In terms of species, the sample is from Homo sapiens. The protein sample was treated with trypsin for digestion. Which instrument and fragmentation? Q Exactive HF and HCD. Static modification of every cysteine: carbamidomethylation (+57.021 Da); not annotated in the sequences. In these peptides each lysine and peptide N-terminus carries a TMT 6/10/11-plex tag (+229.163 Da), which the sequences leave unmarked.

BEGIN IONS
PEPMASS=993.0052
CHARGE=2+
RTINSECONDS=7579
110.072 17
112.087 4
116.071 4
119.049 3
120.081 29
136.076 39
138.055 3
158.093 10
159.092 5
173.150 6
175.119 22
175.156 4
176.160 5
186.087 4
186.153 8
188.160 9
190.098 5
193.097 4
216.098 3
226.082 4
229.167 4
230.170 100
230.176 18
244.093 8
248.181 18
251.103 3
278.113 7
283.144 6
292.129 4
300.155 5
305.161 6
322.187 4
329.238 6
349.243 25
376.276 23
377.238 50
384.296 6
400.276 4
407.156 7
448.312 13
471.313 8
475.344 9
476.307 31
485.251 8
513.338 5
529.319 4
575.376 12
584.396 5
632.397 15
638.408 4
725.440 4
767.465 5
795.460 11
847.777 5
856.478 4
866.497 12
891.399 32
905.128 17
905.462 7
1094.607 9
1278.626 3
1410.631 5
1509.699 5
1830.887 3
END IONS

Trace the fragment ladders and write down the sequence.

For precursor m/z 993.0052 and charge 2+: neutral mass 1983.996 Da.

y series, read from the C-terminus, starting from water plus a proton (19.018):
y1 175.119: +156.101 = R
y2 322.187: +147.068 = F
y3 485.251: +163.064 = Y
y? 891.399: +406.148 = unidentified residues
y? 1410.631: +519.232 = unidentified residues
y? 1509.699: +99.068 = V
Step from the last y ion to MH+: 475.30 = maybe F + V, after taking off the terminal +229.16; order not shown

b series, read from the N-terminus, beginning at a proton (1.007):
b1 377.238: +376.231 = F with the terminal +229.16
b2 476.307: +99.069 = V
b3 575.376: +99.069 = V
b4 632.397: +57.021 = G
b5 795.460: +163.063 = Y
b6 866.497: +71.037 = A
b8 1094.607: +228.110 = maybe D + L/I, or E + V, or M + P; order not shown

So far the sequence reads FVVGYA[gap 228.110][gap 406.148]YFR, with masses in place of the unread parts.

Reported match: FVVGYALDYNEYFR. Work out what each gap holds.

- LD: calculated 228.111, observed 228.110
- YNE: calculated 406.149, observed 406.148
Peptide mass: 1983.993 Da (calculated).

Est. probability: 99%
Explained peaks:
ion	m/z
imm(R-NH3)	112.09
imm(F)	120.08
imm(Y)	136.08
y1-NH3	158.09
y1	175.12
NE-CO internal	216.10
NE-H2O internal	226.08
cleaved tag	230.17
NE internal	244.09
YN internal	278.11
GYA internal	292.13
ALD internal	300.16
y2-NH3	305.16
y2	322.19
a1	349.24
b1	377.24
YNE internal	407.16
a2	448.31
b2	476.31
y3	485.25
b3	575.38
b4	632.40
a5	767.47
b5	795.46
b6	866.50
y6	891.40
b8	1094.61
y11	1410.63
y12	1509.70